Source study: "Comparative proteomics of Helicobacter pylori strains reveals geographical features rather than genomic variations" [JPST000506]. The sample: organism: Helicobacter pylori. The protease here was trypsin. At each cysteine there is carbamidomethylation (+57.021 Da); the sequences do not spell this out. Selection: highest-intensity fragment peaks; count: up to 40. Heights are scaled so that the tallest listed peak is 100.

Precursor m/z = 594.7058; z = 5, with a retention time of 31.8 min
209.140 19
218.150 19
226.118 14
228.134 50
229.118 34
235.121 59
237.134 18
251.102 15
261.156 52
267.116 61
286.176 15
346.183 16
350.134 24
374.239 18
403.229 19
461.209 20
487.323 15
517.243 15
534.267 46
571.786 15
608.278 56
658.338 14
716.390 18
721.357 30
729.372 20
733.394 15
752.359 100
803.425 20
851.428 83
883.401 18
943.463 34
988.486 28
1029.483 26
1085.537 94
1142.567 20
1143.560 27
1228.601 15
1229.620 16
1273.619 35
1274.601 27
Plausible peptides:
#1 IDYYLHHSLMLVTALNPHVGYENAAK, 90%
Monoisotopic mass: 2968.4905 Da | Precursor mass error: +0.7 ppm | Share of listed intensity explained: 61% | Cleavages seen: 10 of 25 | Protein match: Fumarate hydratase class II (fumC, O25883) | Organism: Helicobacter pylori | Measured neutral mass: 2968.493 Da | Order not fixed by the main ion series: I1-D2, Y3-S8, L11-N16, G20-E22, N23-A24, A25-K26
Fragment ions: [(209.140, "int. HV-CO"), (218.150, "y(2)"), (228.134, "int. LN"), (229.118, "b(2)"), (235.121, "int. PH"), (237.134, "int. HV"), (286.176, "int. TAL"), (350.134, "int. GYE"), (403.229, "y(4)"), (534.267, "y(10)-H2O²⁺"), (571.786, "b(9)²⁺"), (752.359, "y(7)"), (851.428, "y(8)"), (988.486, "y(9)"), (1029.483, "b(8)"), (1085.537, "y(10)"), (1142.567, "b(9)"), (1143.560, "b(9) M+1"), (1273.619, "b(10)"), (1274.601, "b(10) M+1")]